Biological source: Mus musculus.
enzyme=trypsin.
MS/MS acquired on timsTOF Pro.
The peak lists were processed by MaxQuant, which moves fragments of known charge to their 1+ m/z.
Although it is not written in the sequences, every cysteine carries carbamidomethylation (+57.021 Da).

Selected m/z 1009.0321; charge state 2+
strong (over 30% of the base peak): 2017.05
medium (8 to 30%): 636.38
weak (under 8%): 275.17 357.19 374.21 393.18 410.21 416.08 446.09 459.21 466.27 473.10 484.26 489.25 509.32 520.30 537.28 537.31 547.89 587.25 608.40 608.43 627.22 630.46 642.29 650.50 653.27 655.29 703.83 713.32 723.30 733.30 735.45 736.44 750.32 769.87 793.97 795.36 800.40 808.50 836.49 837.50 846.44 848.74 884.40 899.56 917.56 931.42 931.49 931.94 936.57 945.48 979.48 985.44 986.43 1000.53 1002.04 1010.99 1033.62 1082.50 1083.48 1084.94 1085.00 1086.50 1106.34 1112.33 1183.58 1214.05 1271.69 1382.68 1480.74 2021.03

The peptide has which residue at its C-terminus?
R = arginine.

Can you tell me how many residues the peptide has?
The peptide is 18 residues long.

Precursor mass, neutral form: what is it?
Using (m/z − 1.00728) × 2, the mass is 2016.050 Da.

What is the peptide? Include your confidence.
KVTHAVVTVPAYFN(deam)DAQR (0.95)

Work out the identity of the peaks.
2017.05 precursor
636.38 b6
489.25 y4
917.56 b9-H2O
1082.50 y9
466.27 b4
537.31 b5
837.50 b8 M+1
1000.53 precursor-NH3++
836.49 b8
808.50 a8
587.25 y5-NH3
357.19 y3-NH3
1480.74 y13
509.32 a5
374.21 y3
520.30 b5-NH3
735.45 b7
985.44 y8

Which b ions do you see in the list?
b4, b5, b6, b7 and b8.

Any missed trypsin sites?
The peptide has 1, after K1.